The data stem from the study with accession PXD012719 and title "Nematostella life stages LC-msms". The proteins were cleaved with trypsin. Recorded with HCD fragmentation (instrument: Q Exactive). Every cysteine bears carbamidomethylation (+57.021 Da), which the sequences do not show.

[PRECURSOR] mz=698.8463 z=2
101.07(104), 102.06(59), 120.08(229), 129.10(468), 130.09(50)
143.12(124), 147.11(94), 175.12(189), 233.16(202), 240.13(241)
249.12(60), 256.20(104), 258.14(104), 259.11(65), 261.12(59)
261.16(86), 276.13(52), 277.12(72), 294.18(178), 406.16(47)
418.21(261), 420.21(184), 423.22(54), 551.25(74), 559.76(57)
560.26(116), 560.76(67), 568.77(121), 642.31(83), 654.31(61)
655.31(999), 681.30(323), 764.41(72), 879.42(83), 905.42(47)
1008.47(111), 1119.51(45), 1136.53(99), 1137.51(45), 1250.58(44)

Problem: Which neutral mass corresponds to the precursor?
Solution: A neutral mass of 1395.678 Da follows from (m/z − 1.00728) × 2.

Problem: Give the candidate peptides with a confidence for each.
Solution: LFQEDANRFEK, probability 0.99

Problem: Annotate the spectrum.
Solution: imm(Q) (101.07), imm(E) (102.06), imm(F) (120.08), y1-H2O (129.10), y1-NH3 (130.09), y1 (147.11), a2 (233.16), y2-H2O (258.14), b2 (261.16), y3 (423.22), y9-H2O 2+ (559.76), y9-NH3 2+ (560.26), y9 2+ (568.77), y10 2+ (642.31), y6 (764.41), y7 (879.42), y8 (1008.47), y9-NH3 (1119.51), y9 (1136.53), b10 (1250.58)

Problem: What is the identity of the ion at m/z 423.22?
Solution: Peak m/z 423.22 -> y3: the last 3 residues (FEK), charge 1+.